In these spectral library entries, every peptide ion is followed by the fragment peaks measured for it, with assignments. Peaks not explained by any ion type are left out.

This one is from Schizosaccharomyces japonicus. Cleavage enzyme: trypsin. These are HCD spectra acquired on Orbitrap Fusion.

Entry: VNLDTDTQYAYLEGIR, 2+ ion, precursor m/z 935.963
214.118 41 b2
228.133 23 int NL
587.352 43 y5
750.416 49 y6
821.451 86 y7
984.510 100 y8
1112.559 41 y9
1213.621 35 y10
1328.659 40 y11
Match probability: 99%

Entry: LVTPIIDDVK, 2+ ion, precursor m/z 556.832
185.165 31 a2
213.161 32 b2
246.182 18 y2
298.179 14 int VTP
314.208 13 b3
383.268 9 a4
400.234 27 y7 2+
411.262 7 b4
450.759 17 y8 2+
476.235 10 y4
547.829 8 precursor-H2O 2+
548.328 9 precursor-NH3 2+
554.284 15 int PIIDD
589.322 21 y5
702.407 15 y6
799.462 100 y7
900.510 77 y8
999.574 7 y9
Match probability: 99%